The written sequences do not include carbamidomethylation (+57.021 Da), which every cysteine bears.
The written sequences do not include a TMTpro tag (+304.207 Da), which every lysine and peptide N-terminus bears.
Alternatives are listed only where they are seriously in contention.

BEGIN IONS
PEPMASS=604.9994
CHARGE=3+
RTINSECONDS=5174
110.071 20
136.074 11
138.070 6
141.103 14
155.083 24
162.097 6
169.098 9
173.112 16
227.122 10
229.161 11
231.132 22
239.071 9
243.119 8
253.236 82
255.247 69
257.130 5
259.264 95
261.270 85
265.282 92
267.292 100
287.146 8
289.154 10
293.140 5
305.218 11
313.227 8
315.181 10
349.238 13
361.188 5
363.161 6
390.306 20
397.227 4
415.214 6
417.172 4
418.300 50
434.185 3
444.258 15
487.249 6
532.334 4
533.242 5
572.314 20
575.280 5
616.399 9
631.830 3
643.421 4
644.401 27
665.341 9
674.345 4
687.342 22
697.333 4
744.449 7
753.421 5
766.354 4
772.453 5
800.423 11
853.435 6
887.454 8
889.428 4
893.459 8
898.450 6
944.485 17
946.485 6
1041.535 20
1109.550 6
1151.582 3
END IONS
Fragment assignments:
390.31	a1
418.30	b1
444.26	y4
572.31	y5
616.40	a3
644.40	b3
687.34	y6
772.45	b4
800.42	y7
887.45	y8
944.49	y9
1041.54	y10
1151.58	y11-H2O
Match: LPEQPGSLDQPATR (secure, 99%)
PTMs: only the fixed ones
Precursor mass error: +3.4 ppm
Bond coverage: 9 of 13
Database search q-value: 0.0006
Observed mass: 1811.976 Da
Stretches of unproven order: P2-E3, P11-R14

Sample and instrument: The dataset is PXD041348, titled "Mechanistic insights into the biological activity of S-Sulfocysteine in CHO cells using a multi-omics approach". Taxon: Cricetulus griseus. Experimental condition: run type: fraction series; strain: CHO-K1 GS; material: cells; extract: tryptic peptides, high pH reversed-phase fraction; fraction: fraction 2. Proteolytic enzyme: trypsin. Source instrument: timsTOF Pro.